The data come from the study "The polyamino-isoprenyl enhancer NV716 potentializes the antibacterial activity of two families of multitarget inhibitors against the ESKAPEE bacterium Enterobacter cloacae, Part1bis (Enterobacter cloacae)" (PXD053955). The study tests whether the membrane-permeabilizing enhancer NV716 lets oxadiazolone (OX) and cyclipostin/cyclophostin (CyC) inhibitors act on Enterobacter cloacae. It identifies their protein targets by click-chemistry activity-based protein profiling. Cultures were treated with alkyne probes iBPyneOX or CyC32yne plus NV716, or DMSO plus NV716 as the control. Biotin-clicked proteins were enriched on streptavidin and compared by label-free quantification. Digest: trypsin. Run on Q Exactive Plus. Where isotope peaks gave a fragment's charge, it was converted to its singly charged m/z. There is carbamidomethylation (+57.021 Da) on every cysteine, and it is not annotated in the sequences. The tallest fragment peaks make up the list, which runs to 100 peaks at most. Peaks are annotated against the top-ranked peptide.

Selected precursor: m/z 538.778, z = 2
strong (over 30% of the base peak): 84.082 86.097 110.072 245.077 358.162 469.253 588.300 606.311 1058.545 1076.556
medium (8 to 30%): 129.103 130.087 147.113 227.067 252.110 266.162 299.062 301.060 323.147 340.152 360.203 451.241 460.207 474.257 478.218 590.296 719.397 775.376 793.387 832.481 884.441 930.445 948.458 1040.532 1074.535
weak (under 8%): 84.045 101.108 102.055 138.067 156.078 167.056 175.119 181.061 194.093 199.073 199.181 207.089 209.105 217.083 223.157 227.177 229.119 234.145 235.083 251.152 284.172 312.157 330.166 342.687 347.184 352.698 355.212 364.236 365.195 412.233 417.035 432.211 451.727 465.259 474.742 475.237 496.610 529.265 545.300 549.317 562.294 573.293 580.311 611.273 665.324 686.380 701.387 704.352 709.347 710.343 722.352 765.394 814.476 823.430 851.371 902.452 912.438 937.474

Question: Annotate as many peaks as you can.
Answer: y1+ +K at 147.113; y2+ +H at 284.172; y3+ +A at 355.212; y4+ +G at 412.233; y5+ +G at 469.253; y6+ +H at 606.311; y7+ +L at 719.397; y7++ at 360.203; y8+ +L at 832.481; y9++ +D at 474.257; b2+ +ED at 245.077; b3+ +L at 358.162; b6+ +LHG at 665.324; b7+ +G at 722.352; b8+ +A at 793.387; b9+ +H at 930.445; y1-H2O+ at 129.103; y1-NH3+ at 130.087; y2-H2O+ at 266.162; b2-H2O+ at 227.067; b3-H2O+ at 340.152; b5-H2O+ at 590.296; b8-H2O+ at 775.376; b9-H2O+ at 912.438; a1+ at 102.055; a2+ at 217.083; a3+ at 330.166; a8+ at 765.394; a9+ at 902.452; parent+ at 1076.556; LL-CO internal at 199.181; AH internal at 209.105; LH-CO internal at 223.157; LL internal at 227.177; DL internal at 229.119; LH internal at 251.152; HGG internal at 252.110; HGGA internal at 323.147; LLH internal at 364.236; LHGG internal at 365.195; immonium E-H2O at 84.045; immonium K-NH3 at 84.082; immonium L/I at 86.097; immonium K at 101.108; immonium H at 110.072

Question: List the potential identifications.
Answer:
1. EDLLHGGAHK [99%]